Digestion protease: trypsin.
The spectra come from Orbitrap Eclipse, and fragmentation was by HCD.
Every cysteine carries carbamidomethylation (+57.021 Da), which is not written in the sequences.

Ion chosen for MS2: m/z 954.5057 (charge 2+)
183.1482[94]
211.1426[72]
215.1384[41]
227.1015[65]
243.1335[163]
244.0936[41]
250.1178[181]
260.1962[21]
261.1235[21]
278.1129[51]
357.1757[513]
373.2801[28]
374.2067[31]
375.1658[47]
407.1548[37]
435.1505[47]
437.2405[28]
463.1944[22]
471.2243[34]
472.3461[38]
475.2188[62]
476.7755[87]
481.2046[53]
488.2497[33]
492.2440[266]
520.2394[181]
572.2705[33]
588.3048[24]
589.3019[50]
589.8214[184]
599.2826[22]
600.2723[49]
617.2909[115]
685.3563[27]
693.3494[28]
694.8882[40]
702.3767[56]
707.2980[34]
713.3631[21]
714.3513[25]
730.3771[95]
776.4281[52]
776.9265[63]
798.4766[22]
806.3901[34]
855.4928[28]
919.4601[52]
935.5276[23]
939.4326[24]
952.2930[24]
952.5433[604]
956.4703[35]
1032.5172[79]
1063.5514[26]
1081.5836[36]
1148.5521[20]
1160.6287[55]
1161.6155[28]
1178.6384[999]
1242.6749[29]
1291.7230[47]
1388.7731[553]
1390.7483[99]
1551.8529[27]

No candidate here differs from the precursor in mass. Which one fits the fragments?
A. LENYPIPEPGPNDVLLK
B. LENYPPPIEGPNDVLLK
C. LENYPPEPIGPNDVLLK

A, which is LENYPIPEPGPNDVLLK. Matched b and y ions by option: 20 for A, 15 for B and 15 for C.

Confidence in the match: 99%
Fragment ions: 260.1962 = y2 +LK, 373.2801 = y3 +L, 472.3461 = y4 +V, 798.4766 = y7 +PND, 855.4928 = y8 +G, 952.5433 = y9 +P, 476.7755 = y9^2+, 1081.5836 = y10 +E, 1178.6384 = y11 +P, 589.8214 = y11^2+, 1291.7230 = y12 +I, 1388.7731 = y13 +P, 694.8882 = y13^2+, 776.4281 = y14^2+ +Y, 243.1335 = b2 +LE, 357.1757 = b3 +N, 520.2394 = b4 +Y, 617.2909 = b5 +P, 730.3771 = b6 +I, 956.4703 = b8 +PE, 1160.6287 = y11-H2O, 1161.6155 = y11-NH3, 599.2826 = b5-H2O, 215.1384 = a2, 492.2440 = a4, 702.3767 = a6, 183.1482 = int PI-CO, 211.1426 = int PI, 227.1015 = int PE, 244.0936 = int EN, 250.1178 = int NY-CO, 261.1235 = int YP, 278.1129 = int NY, 374.2067 = int YPI, 375.1658 = int NYP, 407.1548 = int ENY, 437.2405 = int PIPE, 481.2046 = int PGPND, 488.2497 = int NYPI, 776.9265 = y14^2+ 13C